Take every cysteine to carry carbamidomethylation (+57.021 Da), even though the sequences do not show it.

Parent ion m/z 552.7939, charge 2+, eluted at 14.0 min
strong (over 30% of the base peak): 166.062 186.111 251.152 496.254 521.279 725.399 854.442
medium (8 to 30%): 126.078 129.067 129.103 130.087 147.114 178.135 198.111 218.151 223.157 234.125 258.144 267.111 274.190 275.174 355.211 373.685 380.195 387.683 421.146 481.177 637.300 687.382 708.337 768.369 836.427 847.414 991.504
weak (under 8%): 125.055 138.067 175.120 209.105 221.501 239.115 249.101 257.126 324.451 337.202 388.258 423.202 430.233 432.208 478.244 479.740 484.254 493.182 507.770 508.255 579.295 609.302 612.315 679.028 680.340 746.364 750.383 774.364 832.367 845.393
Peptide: IHELQEHAK
Match confidence: near certain, 99%
Elemental formula: C48H77N15O15; Theoretical neutral mass: 1103.5724 Da; Precursor mass error: +0.8 ppm; Matched intensity: 48%; Observed mass: 1103.573 Da; Stretches of unproven order: none
Fragment assignments: [(129.103, "y(1)-H2O"), (130.087, "y(1)-NH3"), (147.114, "y(1)"), (209.105, "internal-HA"), (218.151, "y(2)"), (223.157, "a(2)"), (239.115, "internal-HE-CO"), (249.101, "internal-HE-H2O"), (251.152, "b(2)"), (267.111, "internal-HE"), (337.202, "y(3)-H2O"), (355.211, "y(3)"), (380.195, "b(3)"), (479.740, "b(8)++"), (484.254, "y(4)"), (496.254, "y(8)++"), (508.255, "internal-HELQ"), (612.315, "y(5)"), (725.399, "y(6)"), (750.383, "b(6)"), (836.427, "y(7)-H2O"), (854.442, "y(7)"), (991.504, "y(8)")]

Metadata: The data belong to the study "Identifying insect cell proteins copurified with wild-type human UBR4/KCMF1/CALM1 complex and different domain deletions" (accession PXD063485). Biological source: Trichoplusia ni. Sample conditions: strain: High Five cells; material: purified recombinant human UBR4/KCMF1/CALM1 complex with copurified insect proteins; extract: HisTrap affinity and size-exclusion purification. Proteins were proteolysed with trypsin. MS2 spectra: HCD, acquired on Orbitrap Exploris 480.